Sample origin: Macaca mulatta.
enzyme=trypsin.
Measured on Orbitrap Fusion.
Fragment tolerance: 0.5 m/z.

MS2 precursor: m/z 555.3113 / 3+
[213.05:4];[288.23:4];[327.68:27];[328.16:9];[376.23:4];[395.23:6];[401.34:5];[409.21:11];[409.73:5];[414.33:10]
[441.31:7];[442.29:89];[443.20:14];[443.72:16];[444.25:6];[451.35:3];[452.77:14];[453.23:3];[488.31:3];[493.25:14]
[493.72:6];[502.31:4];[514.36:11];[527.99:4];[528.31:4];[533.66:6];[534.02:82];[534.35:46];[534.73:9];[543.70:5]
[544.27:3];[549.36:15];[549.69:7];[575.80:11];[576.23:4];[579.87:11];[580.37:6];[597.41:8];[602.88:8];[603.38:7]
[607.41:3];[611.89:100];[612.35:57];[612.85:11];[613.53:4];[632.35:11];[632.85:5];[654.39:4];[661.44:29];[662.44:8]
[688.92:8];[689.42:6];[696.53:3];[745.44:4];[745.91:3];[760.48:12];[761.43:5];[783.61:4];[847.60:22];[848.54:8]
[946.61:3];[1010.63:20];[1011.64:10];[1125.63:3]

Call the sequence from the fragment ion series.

Precursor record: m/z 555.3113 | charge 3+ | neutral mass 1662.912 Da.

The y ladder begins at 19.018 (water plus a proton) and is read from the C-terminus:
y2 288.23: +269.21 = possibly L/I + R (order not shown)
y3 401.34: +113.11 = L/I
y4 514.36: +113.02 = L/I
y5 661.44: +147.08 = a mass that would fit F, or M(+15.99)
y6 760.48: +99.04 = V
y7 847.60: +87.12 = S
y8 1010.63: +163.03 = Y
y9 1125.63: +115.00 = D
From the last y ion up to MH+: 538.29 = possibly A + Y, or F + S, or H + P, or M(+15.99) + S, after taking off the terminal +304.21 (order not shown)

The b ions, taken from the N-terminus, build up from a proton (1.007):
b1 442.29: +441.28 = H with the terminal +304.21
b3 654.39: +212.10 = possibly D + P, or L/I + V (order not shown)

Between the cleavages of b 442.29 and y 1125.63, by the precursor mass: 97.01 = P

That gives (tmtpro)-HPDYSV<147.08>LL<269.21>; these steps do not settle the rest. Any L could be I.

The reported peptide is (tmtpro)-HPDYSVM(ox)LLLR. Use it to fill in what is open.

M(ox) weighs 147.035, for the gap of 147.08.
LR weighs 269.185, for the gap of 269.21.
Calculated mass 1662.909 Da; observed 1662.912 Da.

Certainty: confident
Interpreted peaks: 611.89 (y10++), 442.29 (b1), 661.44 (y5), 327.68 (b3++), 847.60 (y7), 1010.63 (y8), 443.72 (b5-H2O++), 549.36 (prec-H2O+++), 443.20 (b1 M+1), 452.77 (b5++), 493.25 (b6-H2O++), 760.48 (y6), 514.36 (y4), 632.35 (b8++), 409.21 (b4++), 575.80 (b7++), 1011.64 (y8 M+1), 414.33 (a1), 602.88 (y10-H2O++), 662.44 (y5 M+1), 848.54 (y7 M+1), 688.92 (b9++), 401.34 (y3), 761.43 (y6 M+1), 745.44 (b10++), 502.31 (b6++), 288.23 (y2), 654.39 (b3), 1125.63 (y9)